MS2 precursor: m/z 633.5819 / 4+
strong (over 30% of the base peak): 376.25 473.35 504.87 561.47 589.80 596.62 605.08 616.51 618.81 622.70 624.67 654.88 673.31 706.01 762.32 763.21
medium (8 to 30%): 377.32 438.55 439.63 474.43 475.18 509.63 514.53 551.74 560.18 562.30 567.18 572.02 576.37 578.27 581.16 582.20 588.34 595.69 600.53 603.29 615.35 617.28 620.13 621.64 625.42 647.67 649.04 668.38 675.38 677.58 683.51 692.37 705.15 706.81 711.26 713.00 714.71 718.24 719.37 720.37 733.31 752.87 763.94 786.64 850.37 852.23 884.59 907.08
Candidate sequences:
  (tmt)-ADAIYNMIGYPNFIMDPK(tmt), high, 99%
Formula: C111[13C]8H181N23[15N]2O31S2; Explained intensity: 27%; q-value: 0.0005; Organism: Homo sapiens; Neutral mass: 2530.298 Da; Order not shown by the fragments: A1-M7, Y10-F13
What each peak is: y11^2+ (762.32); y10^2+ (706.01); y2 (473.35); y1 (376.25); b9^2+ (589.80); y3 (588.34); y4 (719.37); b14^2+ (907.08); y9^2+ (677.58); y4 isotope (720.37); b13^2+ (850.37); y1 isotope (377.32)

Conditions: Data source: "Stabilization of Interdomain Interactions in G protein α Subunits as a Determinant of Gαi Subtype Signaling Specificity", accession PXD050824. The specimen is from Homo sapiens. Protease for the digest: trypsin. Data were collected with CID fragmentation on Orbitrap Fusion. Fragments were measured at unit resolution, so match them within 0.5 m/z.